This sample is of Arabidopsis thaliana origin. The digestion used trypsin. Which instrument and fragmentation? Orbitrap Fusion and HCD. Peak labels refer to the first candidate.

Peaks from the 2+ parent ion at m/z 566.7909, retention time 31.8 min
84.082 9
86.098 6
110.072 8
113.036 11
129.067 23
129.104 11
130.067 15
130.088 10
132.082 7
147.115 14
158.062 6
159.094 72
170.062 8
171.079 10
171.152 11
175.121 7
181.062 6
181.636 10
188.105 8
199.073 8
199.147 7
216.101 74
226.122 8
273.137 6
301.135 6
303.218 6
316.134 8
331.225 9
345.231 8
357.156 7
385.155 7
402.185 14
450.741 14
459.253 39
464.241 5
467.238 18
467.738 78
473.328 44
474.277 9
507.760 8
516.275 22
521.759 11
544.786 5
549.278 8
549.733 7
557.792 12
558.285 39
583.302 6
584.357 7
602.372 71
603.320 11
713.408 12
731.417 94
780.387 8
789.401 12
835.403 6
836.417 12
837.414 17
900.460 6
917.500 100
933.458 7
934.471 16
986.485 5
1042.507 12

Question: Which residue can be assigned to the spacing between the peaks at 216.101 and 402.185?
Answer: The spacing comes out at 186.084. That corresponds to tryptophan (W), residue mass 186.079.

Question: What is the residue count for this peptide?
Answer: The peptide has 9 residues.

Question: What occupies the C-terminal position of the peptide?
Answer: Lysine (K).

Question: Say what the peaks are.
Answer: y1 +K at 147.115 | y2 +R at 303.218 | y4 +GL at 473.328 | y5 +E at 602.372 | y6 +E at 731.417 | y7 +W at 917.500 | y7^2 at 459.253 | y8^2 +N at 516.275 | b2 +TN at 216.101 | b3 +W at 402.185 | b8 at 986.485 | y1-H2O at 129.104 | y1-NH3 at 130.088 | y5-H2O at 584.357 | y6-H2O at 713.408 | y7-NH3^2 at 450.741 | y8-NH3^2 at 507.760 | b2-NH3 at 199.073 | b3-NH3 at 385.155 | a2 at 188.105 | p-H2O^2 at 557.792 | p-NH3^2 at 558.285 | NW-CO internal at 273.137 | NW internal at 301.135 | WE internal at 316.134 | K-NH3 immonium at 84.082 | L/I immonium at 86.098 | W immonium at 159.094

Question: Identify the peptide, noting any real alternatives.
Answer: {"TNWEEGLRK": 0.99}

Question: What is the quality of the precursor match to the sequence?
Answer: Theoretical m/z = 566.7909, thus error = 0.0 ppm.

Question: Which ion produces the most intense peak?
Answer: That peak, m/z 917.500, is y7: the last 7 residues (WEEGLRK), charge 1+.